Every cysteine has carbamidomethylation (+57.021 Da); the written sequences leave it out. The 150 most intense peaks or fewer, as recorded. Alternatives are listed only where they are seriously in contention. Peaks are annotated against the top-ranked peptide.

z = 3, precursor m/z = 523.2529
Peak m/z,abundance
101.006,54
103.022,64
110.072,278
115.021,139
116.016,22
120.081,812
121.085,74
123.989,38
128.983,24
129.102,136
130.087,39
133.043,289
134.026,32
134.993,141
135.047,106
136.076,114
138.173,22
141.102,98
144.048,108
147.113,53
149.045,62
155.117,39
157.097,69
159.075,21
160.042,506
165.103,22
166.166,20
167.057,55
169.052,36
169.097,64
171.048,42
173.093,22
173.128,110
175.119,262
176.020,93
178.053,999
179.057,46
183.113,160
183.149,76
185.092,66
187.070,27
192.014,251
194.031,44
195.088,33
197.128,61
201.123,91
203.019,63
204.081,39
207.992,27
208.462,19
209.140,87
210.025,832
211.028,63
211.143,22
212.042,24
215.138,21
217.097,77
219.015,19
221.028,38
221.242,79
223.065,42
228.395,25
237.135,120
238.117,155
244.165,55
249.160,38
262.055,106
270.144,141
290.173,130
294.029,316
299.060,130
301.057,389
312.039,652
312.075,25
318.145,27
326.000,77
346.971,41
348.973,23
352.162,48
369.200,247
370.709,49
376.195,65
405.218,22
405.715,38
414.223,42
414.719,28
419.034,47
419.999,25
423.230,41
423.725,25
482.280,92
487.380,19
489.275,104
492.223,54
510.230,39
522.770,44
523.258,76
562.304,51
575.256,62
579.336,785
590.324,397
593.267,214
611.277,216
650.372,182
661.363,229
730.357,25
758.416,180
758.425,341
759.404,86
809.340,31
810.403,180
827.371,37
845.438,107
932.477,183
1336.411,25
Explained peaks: Imm-F = 120.081; y5 = 579.336; Imm-C(cam) = 133.043; Imm-H = 110.072; y1 = 175.119; y3 = 369.200; b6 = 611.277; b6-H2O = 593.267; y6 = 650.372; y7 = 810.403; y5^2 = 290.173; b2 = 237.135; y4 = 482.280; a2 = 209.140; Imm-F isotope = 121.085; b5-H2O = 492.223; y5-NH3 = 562.304; b3 = 352.162; b5 = 510.230
ID: HVDGTTFCAPIGHR (high)
Mods: only the fixed ones
Calculated mass: 1566.7361 Da
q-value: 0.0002

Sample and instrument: The sample was digested using trypsin. Spectrometer: Orbitrap Fusion. Charge deconvolution was applied to those fragments whose charge was readable.